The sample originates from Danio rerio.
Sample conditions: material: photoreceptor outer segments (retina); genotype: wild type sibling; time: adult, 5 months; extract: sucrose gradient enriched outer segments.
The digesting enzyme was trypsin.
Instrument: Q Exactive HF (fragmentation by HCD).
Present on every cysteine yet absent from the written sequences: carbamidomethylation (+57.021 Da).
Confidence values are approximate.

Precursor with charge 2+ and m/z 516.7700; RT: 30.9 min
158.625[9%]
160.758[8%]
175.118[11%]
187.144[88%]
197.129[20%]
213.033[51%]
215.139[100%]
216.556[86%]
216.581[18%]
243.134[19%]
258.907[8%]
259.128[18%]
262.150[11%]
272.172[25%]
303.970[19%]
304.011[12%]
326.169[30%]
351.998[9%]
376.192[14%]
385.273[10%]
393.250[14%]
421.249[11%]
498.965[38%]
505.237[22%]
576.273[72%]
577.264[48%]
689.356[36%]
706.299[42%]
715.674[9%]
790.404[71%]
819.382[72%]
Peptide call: EITLAENSR
Probability correct: 0.99
Mods: none; Theoretical neutral mass: 1031.5247 Da; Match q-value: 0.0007; Species: Danio rerio; Neutral mass: 1031.525 Da; Order taken from the database: E1-I2
Peak assignments:
175.118	y1
215.139	a2
243.134	b2
262.150	y2
326.169	b3-H2O
376.192	y3
505.237	y4
576.273	y5
689.356	y6
790.404	y7